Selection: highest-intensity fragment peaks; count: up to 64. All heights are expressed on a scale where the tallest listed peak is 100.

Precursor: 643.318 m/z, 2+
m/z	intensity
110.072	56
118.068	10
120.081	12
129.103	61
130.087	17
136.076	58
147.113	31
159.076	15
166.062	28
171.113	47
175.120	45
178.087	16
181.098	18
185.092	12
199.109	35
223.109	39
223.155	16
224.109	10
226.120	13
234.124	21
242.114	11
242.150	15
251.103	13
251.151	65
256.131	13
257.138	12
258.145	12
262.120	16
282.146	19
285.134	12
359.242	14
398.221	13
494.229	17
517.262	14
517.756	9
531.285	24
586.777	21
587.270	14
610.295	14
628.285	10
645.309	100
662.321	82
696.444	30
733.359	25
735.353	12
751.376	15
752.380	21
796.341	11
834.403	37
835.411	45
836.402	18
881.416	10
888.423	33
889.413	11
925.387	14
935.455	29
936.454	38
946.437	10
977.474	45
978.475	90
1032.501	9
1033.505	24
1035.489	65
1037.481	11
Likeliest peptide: LHFNQDGDAIR
Probability: 99%
Alternative assignments: none close
Molecular formula: C55H84N18O18
Cleavages seen: 6 of 10
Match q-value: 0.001
Precursor neutral mass: 1284.621 Da
Residues whose order the peaks leave open: N4-D6, G7-D8, A9-I10
Fragment annotation:
110.072	56	H immonium
118.068	10	none
120.081	12	F immonium
129.103	61	none
130.087	17	none
136.076	58	none
147.113	31	none
159.076	15	none
166.062	28	none
171.113	47	none
175.120	45	y1
178.087	16	none
181.098	18	none
185.092	12	none
199.109	35	none
223.109	39	none
223.155	16	a2
224.109	10	none
226.120	13	none
234.124	21	none
242.114	11	none
242.150	15	none
251.103	13	none
251.151	65	b2
256.131	13	none
257.138	12	none
258.145	12	none
262.120	16	none
282.146	19	none
285.134	12	none
359.242	14	y3
398.221	13	b3
494.229	17	none
517.262	14	none
517.756	9	none
531.285	24	y5
586.777	21	y10++
587.270	14	none
610.295	14	none
628.285	10	none
645.309	100	none
662.321	82	none
696.444	30	none
733.359	25	none
735.353	12	none
751.376	15	none
752.380	21	none
796.341	11	none
834.403	37	none
835.411	45	none
836.402	18	none
881.416	10	none
888.423	33	y8
889.413	11	none
925.387	14	none
935.455	29	none
936.454	38	none
946.437	10	none
977.474	45	none
978.475	90	none
1032.501	9	none
1033.505	24	none
1035.489	65	y9
1037.481	11	none

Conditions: The digestion used trypsin. The fragmentation method was HCD.